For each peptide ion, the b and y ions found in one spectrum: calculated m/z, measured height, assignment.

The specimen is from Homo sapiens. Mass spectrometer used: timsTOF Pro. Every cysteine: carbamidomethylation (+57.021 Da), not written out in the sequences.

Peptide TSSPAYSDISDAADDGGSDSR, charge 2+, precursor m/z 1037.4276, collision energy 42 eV
377.178 [0.716] "y(3)"
521.231 [0.516] "y(5)"
607.272 [0.105] "b(6)"
693.280 [0.295] "y(7)"
694.304 [0.684] "b(7)"
808.307 [1.000] "y(8)"
809.331 [0.368] "b(8)"
922.415 [0.463] "b(9)"
950.381 [0.274] "y(10)"
1065.408 [0.579] "y(11)"
1152.440 [0.863] "y(12)"

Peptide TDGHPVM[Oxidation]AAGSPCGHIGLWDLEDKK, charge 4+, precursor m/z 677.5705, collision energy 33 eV
260.142 [0.669] "y(4)++"
275.208 [0.205] "y(2)"
304.145 [0.616] "b(6)++"
374.198 [0.581] "y(6)++"
377.663 [0.303] "b(7)++"
390.235 [0.196] "y(3)"
411.162 [1.000] "b(4)"
413.182 [0.679] "b(8)++"
467.237 [0.706] "y(7)++"
508.215 [0.107] "b(5)"
519.277 [0.455] "y(4)"
520.727 [0.428] "b(11)++"
523.779 [0.706] "y(8)++"
552.290 [0.268] "y(9)++"
569.253 [0.286] "b(12)++"
607.283 [0.839] "b(6)"
632.361 [0.482] "y(5)"
677.362 [0.581] "y(11)++"
705.872 [0.438] "y(12)++"
747.388 [0.277] "y(6)"
754.319 [0.750] "b(7)"
785.888 [0.741] "y(13)++"
825.356 [0.402] "b(8)"
834.414 [0.634] "y(14)++"
877.930 [0.857] "y(15)++"
887.904 [0.098] "b(18)++"
896.393 [0.536] "b(9)"
906.441 [0.536] "y(16)++"
933.468 [0.384] "y(7)"
941.959 [0.447] "y(17)++"
953.415 [0.616] "b(10)"
977.478 [0.428] "y(18)++"
1040.447 [0.455] "b(11)"
1046.552 [0.089] "y(8)"
1103.573 [0.482] "y(9)"
1149.056 [0.464] "y(21)++"
1216.657 [0.107] "y(10)"

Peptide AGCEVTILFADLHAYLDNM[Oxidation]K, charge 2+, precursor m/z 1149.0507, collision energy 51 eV
289.096 [0.540] "b(3)"
294.148 [0.690] "y(2)"
408.191 [0.530] "y(3)"
418.139 [0.350] "b(4)"
517.208 [0.950] "b(5)"
523.218 [0.660] "y(4)"
618.255 [0.580] "b(6)"
636.302 [0.260] "y(5)"
731.339 [1.000] "b(7)"
799.365 [0.790] "y(6)"
844.423 [0.250] "b(8)"
870.403 [0.460] "y(7)"
991.492 [0.650] "b(9)"
1007.461 [0.200] "y(8)"
1062.529 [0.590] "b(10)"
1120.546 [0.410] "y(9)"
1177.556 [0.240] "b(11)"
1235.573 [0.430] "y(10)"
1290.640 [0.530] "b(12)"
1306.610 [0.420] "y(11)"
1453.678 [0.330] "y(12)"
1498.736 [0.100] "b(14)"

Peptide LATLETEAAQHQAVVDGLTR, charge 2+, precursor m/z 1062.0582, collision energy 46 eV
276.167 [0.350] "y(2)"
286.176 [0.360] "b(3)"
389.251 [0.100] "y(3)"
446.272 [1.000] "y(4)"
561.299 [0.330] "y(5)"
629.350 [0.610] "b(6)"
660.367 [0.750] "y(6)"
758.393 [0.570] "b(7)"
759.436 [0.120] "y(7)"
829.430 [0.490] "b(8)"
830.473 [0.830] "y(8)"
900.467 [0.780] "b(9)"
958.532 [0.160] "y(9)"
1028.526 [0.710] "b(10)"
1095.591 [0.780] "y(10)"
1165.585 [0.300] "b(11)"
1223.649 [0.320] "y(11)"
1293.643 [0.300] "b(12)"
1294.686 [0.270] "y(12)"
1365.723 [0.200] "y(13)"
1494.766 [0.110] "y(14)"

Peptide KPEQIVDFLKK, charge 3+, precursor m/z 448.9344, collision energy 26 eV
147.113 [0.335] "y(1)"
226.155 [0.177] "b(2)"
275.208 [0.320] "y(2)"
325.697 [0.374] "y(5)++"
355.198 [0.153] "b(3)"
388.292 [0.281] "y(3)"
483.256 [0.862] "b(4)"
535.360 [0.271] "y(4)"
560.324 [0.236] "y(9)++"
596.340 [0.759] "b(5)"
608.850 [0.330] "y(10)++"
650.387 [1.000] "y(5)"
695.409 [0.103] "b(6)"
749.456 [0.340] "y(6)"
810.436 [0.103] "b(7)"
862.540 [0.251] "y(7)"
957.504 [0.123] "b(8)"
990.598 [0.133] "y(8)"
1070.588 [0.099] "b(9)"

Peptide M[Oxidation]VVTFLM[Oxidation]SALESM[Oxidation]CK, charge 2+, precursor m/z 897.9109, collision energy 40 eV
247.111 [0.623] "b(2)"
307.143 [0.155] "y(2)"
346.180 [1.000] "b(3)"
447.227 [0.203] "b(4)"
454.179 [0.184] "y(3)"
541.211 [0.590] "y(4)"
594.296 [0.139] "b(5)"
670.253 [0.313] "y(5)"
707.380 [0.087] "b(6)"
783.338 [0.287] "y(6)"
854.375 [0.606] "y(7)"
854.415 [0.239] "b(7)"
941.407 [0.355] "y(8)"
941.447 [0.158] "b(8)"
1012.484 [0.168] "b(9)"
1088.442 [0.284] "y(9)"
1125.568 [0.184] "b(10)"
1201.526 [0.194] "y(10)"
1254.611 [0.032] "b(11)"
1341.643 [0.184] "b(12)"
1348.595 [0.232] "y(11)"
1449.642 [0.035] "y(12)"
1548.711 [0.074] "y(13)"

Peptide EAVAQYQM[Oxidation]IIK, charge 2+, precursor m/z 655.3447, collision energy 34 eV
201.087 [0.484] "b(2)"
300.155 [1.000] "b(3)"
371.193 [0.301] "b(4)"
499.251 [0.807] "b(5)"
520.316 [0.301] "y(4)"
648.375 [0.645] "y(5)"
811.438 [0.688] "y(6)"
939.497 [0.290] "y(7)"
1010.534 [0.581] "y(8)"

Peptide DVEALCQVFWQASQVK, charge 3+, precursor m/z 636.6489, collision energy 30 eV
344.145 [0.490] "b(3)"
374.240 [0.398] "y(3)"
415.182 [1.000] "b(4)"
461.272 [0.653] "y(4)"
528.266 [0.663] "b(5)"
532.309 [0.204] "y(5)"
660.367 [0.775] "y(6)"
688.297 [0.337] "b(6)"
816.356 [0.612] "b(7)"
846.447 [0.490] "y(7)"
915.424 [0.245] "b(8)"
993.515 [0.357] "y(8)"
1092.584 [0.418] "y(9)"

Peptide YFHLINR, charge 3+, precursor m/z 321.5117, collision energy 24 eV
289.162 [0.440] "y(2)"
326.698 [0.075] "y(5)++"
402.246 [1.000] "y(3)"
448.198 [0.351] "b(3)"
515.330 [0.888] "y(4)"
652.389 [0.172] "y(5)"

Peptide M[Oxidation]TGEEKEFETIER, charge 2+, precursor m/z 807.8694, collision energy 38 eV
304.162 [0.616] "y(2)"
417.246 [0.990] "y(3)"
435.154 [0.505] "b(4)"
518.293 [1.000] "y(4)"
564.197 [0.364] "b(5)"
647.336 [0.838] "y(5)"
692.292 [0.303] "b(6)"
794.404 [0.434] "y(6)"
821.335 [0.111] "b(7)"
923.447 [0.596] "y(7)"
968.403 [0.384] "b(8)"
1051.542 [0.252] "y(8)"
1180.584 [0.303] "y(9)"
1198.493 [0.111] "b(10)"
1309.627 [0.434] "y(10)"
1366.649 [0.263] "y(11)"
1440.620 [0.616] "b(12)"

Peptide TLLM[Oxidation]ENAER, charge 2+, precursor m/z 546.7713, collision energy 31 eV
215.139 [0.159] "b(2)"
304.162 [0.344] "y(2)"
328.223 [0.354] "b(3)"
375.199 [0.369] "y(3)"
475.258 [0.226] "b(4)"
489.242 [0.472] "y(4)"
618.284 [0.902] "y(5)"
765.320 [1.000] "y(6)"
878.404 [0.487] "y(7)"